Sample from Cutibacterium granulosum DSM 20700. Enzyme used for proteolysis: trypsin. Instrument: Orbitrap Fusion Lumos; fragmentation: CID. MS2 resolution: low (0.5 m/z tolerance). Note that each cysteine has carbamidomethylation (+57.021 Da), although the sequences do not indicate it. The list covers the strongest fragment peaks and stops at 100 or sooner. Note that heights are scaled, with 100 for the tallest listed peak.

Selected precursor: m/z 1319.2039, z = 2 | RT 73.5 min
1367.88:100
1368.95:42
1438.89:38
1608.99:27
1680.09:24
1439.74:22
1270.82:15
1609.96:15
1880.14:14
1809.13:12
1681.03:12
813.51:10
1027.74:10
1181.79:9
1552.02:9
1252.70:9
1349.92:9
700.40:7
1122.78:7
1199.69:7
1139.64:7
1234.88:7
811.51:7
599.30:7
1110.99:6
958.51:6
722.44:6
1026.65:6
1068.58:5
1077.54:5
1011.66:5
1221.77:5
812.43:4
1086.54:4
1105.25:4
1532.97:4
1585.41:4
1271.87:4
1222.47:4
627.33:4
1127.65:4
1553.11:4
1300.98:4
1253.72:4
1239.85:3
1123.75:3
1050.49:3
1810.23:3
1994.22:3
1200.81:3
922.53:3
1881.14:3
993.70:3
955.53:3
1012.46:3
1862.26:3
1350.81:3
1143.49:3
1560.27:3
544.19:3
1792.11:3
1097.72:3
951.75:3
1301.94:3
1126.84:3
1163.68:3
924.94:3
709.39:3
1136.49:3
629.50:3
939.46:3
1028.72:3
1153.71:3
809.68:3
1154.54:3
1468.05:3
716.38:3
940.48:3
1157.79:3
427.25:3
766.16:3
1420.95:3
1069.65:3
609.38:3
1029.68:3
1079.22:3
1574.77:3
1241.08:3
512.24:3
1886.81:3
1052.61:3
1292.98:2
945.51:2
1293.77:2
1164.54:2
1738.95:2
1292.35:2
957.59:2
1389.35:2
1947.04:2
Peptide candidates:
1) SLLDDTLAEAGLAPGSVTILTSHEVK - very high
Chemical formula: C115H193N29O41
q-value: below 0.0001
Explained peaks: {"y5": 599.30, "y6": 700.40, "y7": 813.51, "y9": 1027.74, "y10": 1126.84, "y13": 1367.88, "y14": 1438.89, "y15": 1552.02, "y16": 1608.99, "y17": 1680.09, "y18": 1809.13, "y19": 1880.14, "y22(2+)": 1105.25, "b9": 958.51, "b12": 1199.69, "y14-H2O": 1420.95, "y18-NH3": 1792.11, "b6-H2O": 627.33, "b8-H2O": 811.51, "b10-H2O": 1011.66, "b11-H2O": 1068.58, "b12-H2O": 1181.79, "b13-H2O": 1252.70, "y12 or b13": 1270.82, "y13-H2O or b14-H2O": 1349.92, "b8-H2O M+1": 812.43, "b10-H2O M+1": 1012.46, "y9 M+1": 1028.72, "b12 M+1": 1200.81, "y13 M+1": 1368.95, "y14 M+1": 1439.74, "y15 M+1": 1553.11, "y16 M+1": 1609.96, "y17 M+1": 1681.03, "y18 M+1": 1810.23, "y19 M+1": 1881.14}